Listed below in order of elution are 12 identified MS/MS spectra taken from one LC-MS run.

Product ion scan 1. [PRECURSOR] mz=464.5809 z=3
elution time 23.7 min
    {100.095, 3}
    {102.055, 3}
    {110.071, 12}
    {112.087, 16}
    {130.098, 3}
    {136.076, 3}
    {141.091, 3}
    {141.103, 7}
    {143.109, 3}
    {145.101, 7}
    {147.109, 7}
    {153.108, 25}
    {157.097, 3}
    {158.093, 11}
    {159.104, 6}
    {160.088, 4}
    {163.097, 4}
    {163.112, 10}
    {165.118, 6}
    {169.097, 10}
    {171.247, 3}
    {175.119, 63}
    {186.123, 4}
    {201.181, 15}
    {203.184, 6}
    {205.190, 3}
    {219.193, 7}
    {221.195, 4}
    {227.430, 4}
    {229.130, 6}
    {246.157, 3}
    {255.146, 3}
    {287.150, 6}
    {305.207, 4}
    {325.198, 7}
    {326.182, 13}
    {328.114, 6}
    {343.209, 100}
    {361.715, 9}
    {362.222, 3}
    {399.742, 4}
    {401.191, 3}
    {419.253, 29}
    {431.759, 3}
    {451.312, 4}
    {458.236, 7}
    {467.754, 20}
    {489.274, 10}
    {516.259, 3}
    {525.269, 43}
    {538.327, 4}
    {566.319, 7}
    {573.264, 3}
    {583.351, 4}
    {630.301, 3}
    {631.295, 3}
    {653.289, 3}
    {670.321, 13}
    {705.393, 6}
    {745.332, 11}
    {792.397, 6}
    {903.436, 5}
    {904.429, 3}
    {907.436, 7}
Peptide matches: {"[+304.2054]-NFRPDDPAR": "99%"}
Modifications: an iTRAQ 8-plex tag on the N-terminus
Calculated mass: 1390.7260 Da
Intensity explained: 62%
Backbone bonds with an ion: 8 of 8
Explained peaks: 343.209 y(3) | 175.119 y(1) | 525.269 b(6)(2+) | 419.253 b(1) | 467.754 b(5)(2+) | 112.087 imm. R-NH3 | 326.182 y(3)-NH3 | 670.321 y(6) | 158.093 y(1)-NH3 | 169.097 int PA | 361.715 b(3)(2+) | 458.236 y(4) | 566.319 b(2) | 141.103 int PA-CO | 325.198 y(3)-H2O | 229.130 y(2)-NH3 | 705.393 b(3)-NH3 | 328.114 int PDD | 538.327 a(2) | 246.157 y(2) | 653.289 y(6)-NH3 | 573.264 y(5) | 516.259 b(6)-H2O(2+)

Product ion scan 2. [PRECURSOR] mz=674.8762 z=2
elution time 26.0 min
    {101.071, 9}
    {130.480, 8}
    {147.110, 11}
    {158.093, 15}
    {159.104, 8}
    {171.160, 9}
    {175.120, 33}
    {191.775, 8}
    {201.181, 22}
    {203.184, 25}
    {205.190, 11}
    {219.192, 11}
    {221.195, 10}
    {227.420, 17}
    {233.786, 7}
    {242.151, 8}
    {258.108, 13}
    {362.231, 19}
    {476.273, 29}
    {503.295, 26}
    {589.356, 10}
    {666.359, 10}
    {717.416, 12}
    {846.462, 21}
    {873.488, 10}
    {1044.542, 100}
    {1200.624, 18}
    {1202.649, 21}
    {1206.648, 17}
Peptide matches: {"[+304.2054]-GNIQEIQSR": "99%"}
Modifications: an iTRAQ 8-plex tag on the N-terminus
Calculated mass: 1347.7413 Da
Intensity explained: 37%
Backbone bonds with an ion: 6 of 8
Explained peaks: 175.120 y(1) | 476.273 b(2) | 503.295 y(4) | 846.462 b(5) | 362.231 b(1) | 158.093 y(1)-NH3 | 717.416 b(4) | 873.488 y(7) | 589.356 b(3) | 666.359 prec-NH3(2+) | 101.071 imm. Q

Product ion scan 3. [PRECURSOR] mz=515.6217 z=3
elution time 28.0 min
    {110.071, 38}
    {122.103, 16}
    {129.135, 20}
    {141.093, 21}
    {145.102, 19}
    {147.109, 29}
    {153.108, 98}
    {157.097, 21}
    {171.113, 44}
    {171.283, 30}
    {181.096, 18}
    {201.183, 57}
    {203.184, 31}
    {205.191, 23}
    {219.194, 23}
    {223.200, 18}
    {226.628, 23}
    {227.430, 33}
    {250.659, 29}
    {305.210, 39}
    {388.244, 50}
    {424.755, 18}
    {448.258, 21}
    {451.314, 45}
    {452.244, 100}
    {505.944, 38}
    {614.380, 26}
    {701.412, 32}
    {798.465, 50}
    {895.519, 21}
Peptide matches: {"[+304.2054]-M[+15.9949]PTPPSYK[+304.2054]": "99%"}
Modifications: an iTRAQ 8-plex tag on the N-terminus, oxidation on M1 and an iTRAQ 8-plex tag on K8
Calculated mass: 1543.8530 Da
Intensity explained: 32%
Backbone bonds with an ion: 6 of 7
Explained peaks: 452.244 b(1) | 798.465 y(4) | 451.314 y(1) | 305.210 tag ion | 701.412 y(3) | 614.380 y(2) | 895.519 y(5) | 448.258 y(5)(2+)

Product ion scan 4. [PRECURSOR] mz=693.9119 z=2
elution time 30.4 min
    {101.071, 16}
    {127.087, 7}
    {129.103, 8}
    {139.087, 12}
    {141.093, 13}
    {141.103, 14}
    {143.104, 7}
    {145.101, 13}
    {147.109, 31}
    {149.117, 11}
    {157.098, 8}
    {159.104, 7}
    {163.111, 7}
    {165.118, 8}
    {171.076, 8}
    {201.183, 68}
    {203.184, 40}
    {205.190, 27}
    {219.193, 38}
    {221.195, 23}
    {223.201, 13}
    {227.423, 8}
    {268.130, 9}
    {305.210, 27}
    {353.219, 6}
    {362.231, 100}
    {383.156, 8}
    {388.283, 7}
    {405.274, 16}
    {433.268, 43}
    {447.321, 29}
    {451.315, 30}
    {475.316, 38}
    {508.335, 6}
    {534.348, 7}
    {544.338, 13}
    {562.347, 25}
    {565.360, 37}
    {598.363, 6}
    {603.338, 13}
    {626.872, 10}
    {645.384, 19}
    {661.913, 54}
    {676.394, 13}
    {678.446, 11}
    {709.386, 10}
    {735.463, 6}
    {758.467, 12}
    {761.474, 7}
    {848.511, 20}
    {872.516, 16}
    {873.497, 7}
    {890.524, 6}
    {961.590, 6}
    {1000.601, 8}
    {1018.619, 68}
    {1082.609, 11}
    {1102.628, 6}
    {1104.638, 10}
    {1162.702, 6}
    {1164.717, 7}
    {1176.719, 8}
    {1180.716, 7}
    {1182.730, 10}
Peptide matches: {"[+304.2054]-GISM[+15.9949]LNK[+304.2054]": "99%"}
Modifications: an iTRAQ 8-plex tag on the N-terminus, oxidation on M4 and an iTRAQ 8-plex tag on K7
Calculated mass: 1385.8162 Da
Intensity explained: 40%
Backbone bonds with an ion: 6 of 6
Explained peaks: 362.231 b(1) | 661.913 prec-CH4SO(2+) | 475.316 b(2) | 565.360 y(2) | 451.315 y(1) | 447.321 a(2) | 305.210 tag ion | 562.347 b(3) | 848.511 y(5)-CH4SO | 645.384 b(4)-CH4SO | 872.516 b(6)-CH4SO | 544.338 b(3)-H2O | 758.467 b(5)-CH4SO | 678.446 y(3) | 709.386 b(4) | 534.348 a(3) | 761.474 y(4)-CH4SO | 961.590 y(6)-CH4SO

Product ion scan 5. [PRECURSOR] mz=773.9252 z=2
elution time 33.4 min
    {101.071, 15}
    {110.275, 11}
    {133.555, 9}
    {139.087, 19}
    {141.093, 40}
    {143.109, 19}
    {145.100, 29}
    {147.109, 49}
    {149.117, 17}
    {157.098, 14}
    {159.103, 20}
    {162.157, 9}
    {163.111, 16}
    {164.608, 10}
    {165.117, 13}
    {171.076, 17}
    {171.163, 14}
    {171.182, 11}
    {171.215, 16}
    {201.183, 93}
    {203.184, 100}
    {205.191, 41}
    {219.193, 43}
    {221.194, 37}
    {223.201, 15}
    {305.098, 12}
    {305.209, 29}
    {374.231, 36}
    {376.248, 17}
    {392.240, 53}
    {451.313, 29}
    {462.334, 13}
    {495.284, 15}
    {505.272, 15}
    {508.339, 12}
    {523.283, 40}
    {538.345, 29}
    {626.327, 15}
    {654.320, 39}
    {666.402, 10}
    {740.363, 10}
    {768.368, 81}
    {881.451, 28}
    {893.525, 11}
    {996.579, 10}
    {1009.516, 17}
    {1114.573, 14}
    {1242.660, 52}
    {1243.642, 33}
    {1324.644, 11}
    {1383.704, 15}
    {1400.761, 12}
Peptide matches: {"[+304.2054]-SMMNLQSK[+304.2054]": "99%"}
Modifications: an iTRAQ 8-plex tag on the N-terminus and an iTRAQ 8-plex tag on K8
Calculated mass: 1545.8468 Da
Intensity explained: 33%
Backbone bonds with an ion: 7 of 7
Explained peaks: 768.368 b(4) | 392.240 b(1) | 523.283 b(2) | 654.320 b(3) | 305.209 tag ion | 451.313 y(1) | 538.345 y(2) | 881.451 b(5) | 1009.516 b(6) | 101.071 imm. Q | 505.272 b(2)-H2O | 495.284 a(2) | 626.327 a(3) | 893.525 y(5) | 666.402 y(3) | 740.363 a(4)

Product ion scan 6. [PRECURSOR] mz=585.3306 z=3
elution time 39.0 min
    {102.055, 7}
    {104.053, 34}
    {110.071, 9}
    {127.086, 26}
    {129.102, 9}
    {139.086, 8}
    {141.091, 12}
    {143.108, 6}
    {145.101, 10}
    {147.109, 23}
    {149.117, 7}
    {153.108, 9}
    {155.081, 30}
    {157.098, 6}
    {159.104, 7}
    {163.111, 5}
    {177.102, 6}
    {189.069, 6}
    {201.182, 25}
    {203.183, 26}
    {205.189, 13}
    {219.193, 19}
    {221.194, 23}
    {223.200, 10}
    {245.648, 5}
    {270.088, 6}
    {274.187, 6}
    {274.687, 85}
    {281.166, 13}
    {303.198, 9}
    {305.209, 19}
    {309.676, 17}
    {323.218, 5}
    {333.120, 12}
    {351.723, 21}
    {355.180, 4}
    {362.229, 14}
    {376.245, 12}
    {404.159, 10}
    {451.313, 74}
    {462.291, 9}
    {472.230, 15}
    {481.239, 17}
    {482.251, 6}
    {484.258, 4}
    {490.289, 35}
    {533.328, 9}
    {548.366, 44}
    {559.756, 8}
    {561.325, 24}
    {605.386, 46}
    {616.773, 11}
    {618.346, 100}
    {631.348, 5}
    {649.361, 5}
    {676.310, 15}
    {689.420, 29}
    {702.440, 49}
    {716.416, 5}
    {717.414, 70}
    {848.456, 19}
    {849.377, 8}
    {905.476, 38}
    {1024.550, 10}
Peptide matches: {"[+304.2054]-GQAGVMGFPGPK[+304.2054]": "99%"}
Modifications: an iTRAQ 8-plex tag on the N-terminus and an iTRAQ 8-plex tag on K12
Calculated mass: 1752.9806 Da
Intensity explained: 66%
Backbone bonds with an ion: 11 of 11
Explained peaks: 618.346 b(4) | 274.687 y(2)(2+) | 451.313 y(1) | 717.414 b(5) | 702.440 y(4) | 605.386 y(3) | 548.366 y(2) | 905.476 b(7) | 490.289 b(2) | 104.053 imm. M | 155.081 int PG | 689.420 a(5) | 127.086 int PG-CO | 561.325 b(3) | 351.723 y(4)(2+) | 848.456 b(6) | 305.209 tag ion | 362.229 b(1) | 462.291 a(2) | 303.198 y(3)(2+) | 533.328 a(3) | 129.102 int GV-CO | 189.069 int MG | 157.098 int GV

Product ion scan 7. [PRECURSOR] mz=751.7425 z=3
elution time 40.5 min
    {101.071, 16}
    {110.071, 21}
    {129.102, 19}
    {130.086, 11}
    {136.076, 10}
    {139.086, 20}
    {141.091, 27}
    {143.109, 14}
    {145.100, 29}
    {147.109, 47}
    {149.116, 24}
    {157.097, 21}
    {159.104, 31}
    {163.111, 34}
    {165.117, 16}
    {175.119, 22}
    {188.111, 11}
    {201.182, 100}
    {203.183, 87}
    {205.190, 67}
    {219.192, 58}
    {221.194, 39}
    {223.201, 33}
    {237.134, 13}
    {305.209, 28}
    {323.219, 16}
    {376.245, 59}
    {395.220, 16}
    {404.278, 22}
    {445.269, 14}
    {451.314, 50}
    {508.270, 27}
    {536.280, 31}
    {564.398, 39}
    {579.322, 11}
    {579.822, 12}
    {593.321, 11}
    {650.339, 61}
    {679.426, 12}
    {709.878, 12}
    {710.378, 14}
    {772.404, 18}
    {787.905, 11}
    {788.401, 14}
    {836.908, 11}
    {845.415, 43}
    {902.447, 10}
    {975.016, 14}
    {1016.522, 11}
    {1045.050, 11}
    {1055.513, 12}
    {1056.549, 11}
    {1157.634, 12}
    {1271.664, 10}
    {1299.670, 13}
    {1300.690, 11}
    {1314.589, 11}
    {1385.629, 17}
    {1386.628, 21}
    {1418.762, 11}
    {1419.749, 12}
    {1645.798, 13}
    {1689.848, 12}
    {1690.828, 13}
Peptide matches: {"[+304.2054]-AC[+57.0215]PRPEGLNFQDLK[+304.2054]": "99%"}
Modifications: an iTRAQ 8-plex tag on the N-terminus, carbamidomethylation on C2 and an iTRAQ 8-plex tag on K14
Calculated mass: 2252.2197 Da
Intensity explained: 32%
Backbone bonds with an ion: 9 of 13
Explained peaks: 650.339 b(9)(2+) | 376.245 b(1) | 451.314 y(1) | 845.415 b(12)(2+) | 564.398 y(2) | 536.280 b(2) | 305.209 tag ion | 508.270 b(6)(2+) | 772.404 b(4)-NH3 | 395.220 b(4)(2+) | 101.071 imm. Q | 788.401 b(11)(2+) isotope | 1299.670 b(9) | 679.426 y(3) | 1689.848 b(12) | 1055.513 b(7)-NH3 | 787.905 b(11)(2+) | 593.321 b(8)(2+) | 836.908 b(12)-NH3(2+)

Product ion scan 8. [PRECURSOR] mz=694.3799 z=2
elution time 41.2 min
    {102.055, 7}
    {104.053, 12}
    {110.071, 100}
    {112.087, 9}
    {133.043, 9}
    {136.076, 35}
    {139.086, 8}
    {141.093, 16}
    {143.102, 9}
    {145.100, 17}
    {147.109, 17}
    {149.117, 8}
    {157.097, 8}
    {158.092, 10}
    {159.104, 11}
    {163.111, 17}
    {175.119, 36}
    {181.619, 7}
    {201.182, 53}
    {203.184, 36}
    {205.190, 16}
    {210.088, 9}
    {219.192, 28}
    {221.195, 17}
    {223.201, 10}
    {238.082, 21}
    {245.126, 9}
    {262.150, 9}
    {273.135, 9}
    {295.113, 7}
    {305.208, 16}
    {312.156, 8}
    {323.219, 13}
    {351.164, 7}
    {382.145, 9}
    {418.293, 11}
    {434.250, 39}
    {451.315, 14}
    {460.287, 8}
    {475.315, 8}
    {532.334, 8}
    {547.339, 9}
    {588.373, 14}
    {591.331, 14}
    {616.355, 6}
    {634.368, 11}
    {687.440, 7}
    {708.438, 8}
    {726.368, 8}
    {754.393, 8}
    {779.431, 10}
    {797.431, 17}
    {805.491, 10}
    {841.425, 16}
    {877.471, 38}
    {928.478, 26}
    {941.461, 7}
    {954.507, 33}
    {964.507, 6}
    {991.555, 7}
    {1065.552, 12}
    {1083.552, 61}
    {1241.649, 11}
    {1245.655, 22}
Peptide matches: {"[+304.2054]-ELSYMVVSR": "99%"}
Modifications: an iTRAQ 8-plex tag on the N-terminus
Calculated mass: 1386.7484 Da
Intensity explained: 31%
Backbone bonds with an ion: 7 of 8
Explained peaks: 434.250 b(1) | 175.119 y(1) | 136.076 imm. Y | 954.507 y(8) | 928.478 b(5) | 797.431 b(4) | 841.425 y(7) | 591.331 y(5) | 104.053 imm. M | 634.368 b(3) | 779.431 b(4)-H2O | 158.092 y(1)-NH3 | 382.145 int SYM | 112.087 imm. R-NH3 | 547.339 b(2) | 245.126 y(2)-NH3 | 262.150 y(2) | 754.393 y(6) | 460.287 y(4) | 102.055 imm. E | 616.355 b(3)-H2O

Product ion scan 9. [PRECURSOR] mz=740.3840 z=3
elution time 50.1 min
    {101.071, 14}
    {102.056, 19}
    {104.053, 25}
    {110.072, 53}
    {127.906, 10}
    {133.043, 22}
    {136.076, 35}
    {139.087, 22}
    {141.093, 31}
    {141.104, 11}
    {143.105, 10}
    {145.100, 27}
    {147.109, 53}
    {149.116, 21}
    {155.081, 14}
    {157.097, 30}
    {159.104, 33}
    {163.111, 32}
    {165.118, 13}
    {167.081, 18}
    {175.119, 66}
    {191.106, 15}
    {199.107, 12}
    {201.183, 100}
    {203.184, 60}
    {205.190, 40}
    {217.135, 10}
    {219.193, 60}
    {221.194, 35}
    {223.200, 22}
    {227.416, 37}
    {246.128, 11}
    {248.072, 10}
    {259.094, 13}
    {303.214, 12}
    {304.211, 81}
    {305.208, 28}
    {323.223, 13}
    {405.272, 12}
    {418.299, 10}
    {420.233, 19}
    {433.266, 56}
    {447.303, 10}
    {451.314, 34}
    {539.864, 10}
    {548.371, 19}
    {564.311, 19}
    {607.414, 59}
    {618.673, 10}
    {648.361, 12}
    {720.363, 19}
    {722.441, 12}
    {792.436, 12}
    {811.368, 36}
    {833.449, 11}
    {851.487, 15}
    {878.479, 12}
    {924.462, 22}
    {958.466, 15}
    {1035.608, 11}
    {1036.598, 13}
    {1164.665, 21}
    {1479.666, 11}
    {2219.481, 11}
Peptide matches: {"[+304.2054]-QMSC[+57.0215]LMEALEDK[+304.2054]R": "99%"}
Modifications: an iTRAQ 8-plex tag on the N-terminus, carbamidomethylation on C4 and an iTRAQ 8-plex tag on K12
Calculated mass: 2218.1370 Da
Intensity explained: 32%
Backbone bonds with an ion: 10 of 12
Explained peaks: 304.211 y(2)(2+) | 175.119 y(1) | 607.414 y(2) | 433.266 b(1) | 811.368 b(4) | 104.053 imm. M | 924.462 b(5) | 133.043 imm. C(cam) | 1164.665 y(7) | 564.311 b(2) | 102.056 imm. E | 851.487 y(4) | 101.071 imm. Q | 722.441 y(3) | 648.361 y(8)(2+) | 405.272 a(1) | 1035.608 y(6) | 1479.666 b(10)-H2O

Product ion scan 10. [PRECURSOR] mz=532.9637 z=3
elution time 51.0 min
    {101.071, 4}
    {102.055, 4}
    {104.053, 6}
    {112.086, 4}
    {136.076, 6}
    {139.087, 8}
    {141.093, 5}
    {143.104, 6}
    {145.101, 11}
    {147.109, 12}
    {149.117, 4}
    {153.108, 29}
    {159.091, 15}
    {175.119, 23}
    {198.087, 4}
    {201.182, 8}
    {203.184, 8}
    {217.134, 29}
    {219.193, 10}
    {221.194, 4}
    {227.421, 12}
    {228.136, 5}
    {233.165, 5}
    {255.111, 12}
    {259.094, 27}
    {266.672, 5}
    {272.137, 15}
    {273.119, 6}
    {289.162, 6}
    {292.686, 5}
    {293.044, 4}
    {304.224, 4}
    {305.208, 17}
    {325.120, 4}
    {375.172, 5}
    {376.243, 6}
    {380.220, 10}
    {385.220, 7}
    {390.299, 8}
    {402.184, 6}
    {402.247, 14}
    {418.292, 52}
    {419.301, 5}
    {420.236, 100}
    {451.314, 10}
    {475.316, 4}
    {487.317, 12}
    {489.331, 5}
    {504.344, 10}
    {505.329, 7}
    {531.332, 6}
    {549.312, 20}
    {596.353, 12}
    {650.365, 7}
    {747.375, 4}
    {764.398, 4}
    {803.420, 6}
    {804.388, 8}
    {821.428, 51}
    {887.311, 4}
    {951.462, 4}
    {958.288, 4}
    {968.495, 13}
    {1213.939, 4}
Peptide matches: {"[+304.2054]-LNPFGNTFLNR": "99%"}
Modifications: an iTRAQ 8-plex tag on the N-terminus
Calculated mass: 1595.8727 Da
Intensity explained: 36%
Backbone bonds with an ion: 9 of 10
Explained peaks: 418.292 b(1) | 821.428 y(7) | 175.119 y(1) | 549.312 y(4) | 272.137 y(2)-NH3 | 402.247 y(3) | 968.495 y(8) | 255.111 int GNT-H2O | 504.344 a(2) | 390.299 a(1) | 385.220 y(3)-NH3 | 650.365 y(5) | 289.162 y(2) | 273.119 int GNT | 803.420 y(7)-H2O | 747.375 y(6)-NH3 | 112.086 imm. R-NH3 | 764.398 y(6) | 951.462 y(8)-NH3

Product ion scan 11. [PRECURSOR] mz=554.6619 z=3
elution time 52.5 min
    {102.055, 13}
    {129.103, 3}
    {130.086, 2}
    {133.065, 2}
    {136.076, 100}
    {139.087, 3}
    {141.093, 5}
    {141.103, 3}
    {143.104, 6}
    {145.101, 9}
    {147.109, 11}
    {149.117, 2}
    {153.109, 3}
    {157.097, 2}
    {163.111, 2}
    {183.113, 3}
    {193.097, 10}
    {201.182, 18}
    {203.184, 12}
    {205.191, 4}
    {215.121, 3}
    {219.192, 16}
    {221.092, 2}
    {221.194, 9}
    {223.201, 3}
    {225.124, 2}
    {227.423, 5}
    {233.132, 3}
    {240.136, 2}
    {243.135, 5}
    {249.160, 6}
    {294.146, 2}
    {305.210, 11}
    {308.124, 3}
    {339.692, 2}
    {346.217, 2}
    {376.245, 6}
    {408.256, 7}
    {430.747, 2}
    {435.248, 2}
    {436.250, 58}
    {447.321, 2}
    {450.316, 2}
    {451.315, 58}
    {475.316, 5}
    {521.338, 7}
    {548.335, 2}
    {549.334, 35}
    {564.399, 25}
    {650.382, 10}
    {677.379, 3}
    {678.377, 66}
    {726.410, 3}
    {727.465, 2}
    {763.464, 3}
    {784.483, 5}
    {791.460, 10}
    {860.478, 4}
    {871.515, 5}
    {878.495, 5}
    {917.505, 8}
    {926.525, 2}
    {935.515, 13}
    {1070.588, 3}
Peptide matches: {"[+304.2054]-MLELSGYLK[+304.2054]": "99%"}
Modifications: an iTRAQ 8-plex tag on the N-terminus and an iTRAQ 8-plex tag on K9
Calculated mass: 1660.9683 Da
Intensity explained: 72%
Backbone bonds with an ion: 8 of 8
Explained peaks: 136.076 imm. Y | 678.377 b(3) | 436.250 b(1) | 451.315 y(1) | 549.334 b(2) | 564.399 y(2) | 102.055 imm. E | 935.515 b(6) | 305.210 tag ion | 650.382 a(3) | 193.097 int GY-CO | 791.460 b(4) | 917.505 b(6)-H2O | 521.338 a(2) | 408.256 a(1) | 784.483 y(4) | 871.515 y(5) | 878.495 b(5) | 243.135 int LE | 860.478 b(5)-H2O | 763.464 a(4) | 308.124 int SGY | 727.465 y(3) | 221.092 int GY | 225.124 int LE-H2O

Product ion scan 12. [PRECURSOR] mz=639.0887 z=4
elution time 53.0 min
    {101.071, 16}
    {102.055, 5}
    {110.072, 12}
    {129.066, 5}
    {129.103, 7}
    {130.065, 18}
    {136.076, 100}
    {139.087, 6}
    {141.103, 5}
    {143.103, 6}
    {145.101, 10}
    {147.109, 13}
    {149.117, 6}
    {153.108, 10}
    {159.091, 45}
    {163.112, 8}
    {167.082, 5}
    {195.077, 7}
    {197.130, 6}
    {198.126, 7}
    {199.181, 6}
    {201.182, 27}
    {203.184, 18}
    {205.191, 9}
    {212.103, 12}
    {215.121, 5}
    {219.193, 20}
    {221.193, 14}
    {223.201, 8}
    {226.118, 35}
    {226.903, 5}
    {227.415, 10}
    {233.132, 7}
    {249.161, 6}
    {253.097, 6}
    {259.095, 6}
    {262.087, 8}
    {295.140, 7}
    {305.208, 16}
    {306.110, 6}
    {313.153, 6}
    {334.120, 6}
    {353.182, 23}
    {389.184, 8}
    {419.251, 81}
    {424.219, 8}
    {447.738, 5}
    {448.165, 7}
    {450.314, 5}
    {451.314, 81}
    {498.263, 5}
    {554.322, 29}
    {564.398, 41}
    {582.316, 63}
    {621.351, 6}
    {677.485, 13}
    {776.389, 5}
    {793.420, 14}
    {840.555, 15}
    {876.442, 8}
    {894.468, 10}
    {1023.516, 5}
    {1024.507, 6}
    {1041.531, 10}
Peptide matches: {"[+304.2054]-NYPNTFWM[+15.9949]NPQYLIK[+304.2054]": "99%"}
Modifications: an iTRAQ 8-plex tag on the N-terminus, oxidation on M8 and an iTRAQ 8-plex tag on K15
Calculated mass: 2552.3347 Da
Intensity explained: 62%
Backbone bonds with an ion: 9 of 14
Explained peaks: 136.076 imm. Y | 419.251 b(1) | 451.314 y(1) | 582.316 b(2) | 159.091 imm. W | 564.398 y(2) | 226.118 int PQ | 554.322 a(2) | 101.071 imm. Q | 840.555 y(4) | 793.420 b(4) | 677.485 y(3) | 212.103 int PN | 1041.531 b(6) | 894.468 b(5) | 876.442 b(5)-H2O | 262.087 int M[+15.9949]N | 448.165 int WM[+15.9949]N | 1024.507 b(6)-NH3 | 334.120 int WM[+15.9949] | 1023.516 b(6)-H2O | 776.389 b(4)-NH3

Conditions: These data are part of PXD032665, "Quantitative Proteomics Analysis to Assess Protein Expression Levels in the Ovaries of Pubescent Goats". Sample origin: Capra hircus. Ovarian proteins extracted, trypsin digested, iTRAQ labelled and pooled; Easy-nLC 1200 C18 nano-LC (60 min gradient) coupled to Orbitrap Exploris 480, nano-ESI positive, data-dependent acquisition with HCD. Peptides were generated by digestion with trypsin.